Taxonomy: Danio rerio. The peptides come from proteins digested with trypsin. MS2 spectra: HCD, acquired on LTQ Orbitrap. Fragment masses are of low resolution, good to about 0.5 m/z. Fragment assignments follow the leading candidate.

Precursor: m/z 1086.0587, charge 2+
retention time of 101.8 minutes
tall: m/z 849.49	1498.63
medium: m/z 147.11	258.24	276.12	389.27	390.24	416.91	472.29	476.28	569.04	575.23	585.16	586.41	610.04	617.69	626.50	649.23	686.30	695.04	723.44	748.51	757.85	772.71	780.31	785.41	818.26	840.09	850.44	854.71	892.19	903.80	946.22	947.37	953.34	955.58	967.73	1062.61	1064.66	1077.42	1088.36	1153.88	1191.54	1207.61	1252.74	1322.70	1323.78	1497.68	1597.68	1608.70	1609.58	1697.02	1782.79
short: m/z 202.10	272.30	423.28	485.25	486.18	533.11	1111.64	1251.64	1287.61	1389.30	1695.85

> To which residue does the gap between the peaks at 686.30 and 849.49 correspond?
The distance between the peaks is 163.19, which fits the residue mass of tyrosine (Y), 163.06.

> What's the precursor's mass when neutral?
Taking the proton mass 1.00728 off the m/z and then multiplying by 2 gives 2170.103 Da.

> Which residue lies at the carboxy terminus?
Lysine (K)

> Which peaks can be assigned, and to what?
147.11 → y1
276.12 → y2
389.27 → y3
476.28 → y4
575.23 → y5
1322.70 → y12
472.29 → b4
686.30 → b6
849.49 → b7
1251.64 → b11
626.50 → b11(2+)
1497.68 → b13
1695.85 → b15
1782.79 → b16
892.19 → b16(2+)
1207.61 → y11-18
850.44 → b7+i

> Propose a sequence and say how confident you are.
VRTDITYPTGFMDVVSIEK 99%